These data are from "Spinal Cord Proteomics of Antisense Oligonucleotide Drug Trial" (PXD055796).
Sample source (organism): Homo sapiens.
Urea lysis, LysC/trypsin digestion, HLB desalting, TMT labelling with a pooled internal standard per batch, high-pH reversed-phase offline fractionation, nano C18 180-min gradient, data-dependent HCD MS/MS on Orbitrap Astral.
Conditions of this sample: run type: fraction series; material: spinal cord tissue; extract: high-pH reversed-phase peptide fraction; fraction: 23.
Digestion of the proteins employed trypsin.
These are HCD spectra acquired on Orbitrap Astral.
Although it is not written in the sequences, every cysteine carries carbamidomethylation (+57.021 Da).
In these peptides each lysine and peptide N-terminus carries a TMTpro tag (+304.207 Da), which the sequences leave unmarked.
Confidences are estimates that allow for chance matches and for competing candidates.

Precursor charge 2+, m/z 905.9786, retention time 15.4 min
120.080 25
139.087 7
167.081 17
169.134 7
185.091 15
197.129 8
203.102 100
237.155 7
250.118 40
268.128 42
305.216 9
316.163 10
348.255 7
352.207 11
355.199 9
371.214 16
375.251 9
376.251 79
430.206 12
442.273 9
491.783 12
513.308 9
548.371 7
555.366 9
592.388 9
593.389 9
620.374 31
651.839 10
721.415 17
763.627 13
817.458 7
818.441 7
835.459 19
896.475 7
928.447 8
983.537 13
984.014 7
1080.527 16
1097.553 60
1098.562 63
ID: APFTNFDPSTLLPS
Confidence: 85%
PTMs: only the fixed ones; Formula: C78[13C]7H128N16[15N]2O25; Monoisotopic mass: 1809.9474 Da; Precursor error: -2.6 ppm; Cleavages seen: 6 of 13; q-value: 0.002; Protein match: Carbonic anhydrase 1 (CA1, P00915); Observed mass: 1809.943 Da; Termini: one end was not made by the enzyme
Peak identities: 203.102 y2 | 376.251 b1 | 1098.562 b7 iso1 | 1097.553 b7 | 620.374 b3 | 120.080 imm. F | 835.459 b5 | 721.415 b4 | 1080.527 b7-17 | 185.091 y2-18 | 348.255 a1 | 818.441 b5-17 | 817.458 b5-18